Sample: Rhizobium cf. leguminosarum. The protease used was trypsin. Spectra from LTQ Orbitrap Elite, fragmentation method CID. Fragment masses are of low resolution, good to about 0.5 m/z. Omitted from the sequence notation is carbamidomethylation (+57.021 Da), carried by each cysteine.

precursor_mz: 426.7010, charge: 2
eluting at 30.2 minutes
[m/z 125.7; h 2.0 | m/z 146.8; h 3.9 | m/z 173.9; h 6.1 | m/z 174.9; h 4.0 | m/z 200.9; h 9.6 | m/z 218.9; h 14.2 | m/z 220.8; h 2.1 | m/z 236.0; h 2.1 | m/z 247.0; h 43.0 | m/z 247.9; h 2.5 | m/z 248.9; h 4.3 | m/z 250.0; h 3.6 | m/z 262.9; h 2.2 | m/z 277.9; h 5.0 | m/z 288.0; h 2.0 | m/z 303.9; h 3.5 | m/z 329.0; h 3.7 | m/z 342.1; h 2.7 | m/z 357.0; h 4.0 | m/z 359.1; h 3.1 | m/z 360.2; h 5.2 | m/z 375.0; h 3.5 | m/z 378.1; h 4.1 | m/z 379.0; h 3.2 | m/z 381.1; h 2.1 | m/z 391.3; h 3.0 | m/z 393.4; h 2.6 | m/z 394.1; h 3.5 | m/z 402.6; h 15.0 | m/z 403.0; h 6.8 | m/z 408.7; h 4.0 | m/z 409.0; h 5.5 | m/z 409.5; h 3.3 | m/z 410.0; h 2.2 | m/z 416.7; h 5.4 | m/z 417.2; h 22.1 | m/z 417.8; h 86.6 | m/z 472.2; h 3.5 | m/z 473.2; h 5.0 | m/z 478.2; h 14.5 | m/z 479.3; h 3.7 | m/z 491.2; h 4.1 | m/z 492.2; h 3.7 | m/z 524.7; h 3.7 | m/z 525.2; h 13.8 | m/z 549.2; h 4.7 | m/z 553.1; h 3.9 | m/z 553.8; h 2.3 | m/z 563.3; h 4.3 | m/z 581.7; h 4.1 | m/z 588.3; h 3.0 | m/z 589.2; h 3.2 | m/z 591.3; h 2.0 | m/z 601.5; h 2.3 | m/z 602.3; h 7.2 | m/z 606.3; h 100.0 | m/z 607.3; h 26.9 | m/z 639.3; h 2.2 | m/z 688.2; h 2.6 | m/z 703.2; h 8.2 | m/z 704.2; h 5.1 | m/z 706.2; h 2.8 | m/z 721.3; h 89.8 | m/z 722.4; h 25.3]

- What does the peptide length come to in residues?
  It has 8 residues.

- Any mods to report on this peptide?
  No modification to report.

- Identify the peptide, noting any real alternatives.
    MDGASLMK, 99%

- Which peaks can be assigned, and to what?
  {"478.2": "y4", "549.2": "y5 +A", "606.3": "y6 +G", "721.3": "y7 +D", "247.0": "b2 +MD", "375.0": "b4 +GA", "706.2": "b7 +SLM", "588.3": "y6-H2O", "589.2": "y6-NH3", "703.2": "y7-H2O", "357.0": "b4-H2O", "688.2": "b7-H2O", "218.9": "a2", "417.8": "parent-H2O 2+", "479.3": "y4 13C", "607.3": "y6 13C", "722.4": "y7 13C"}

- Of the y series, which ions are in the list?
  y4, y5, y6 and y7.

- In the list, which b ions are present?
  b2, b4 and b7.

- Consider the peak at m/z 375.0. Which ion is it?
  That peak, m/z 375.0, is b4: the first 4 residues (MDGA), charge 1+.

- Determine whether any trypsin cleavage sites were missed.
  No.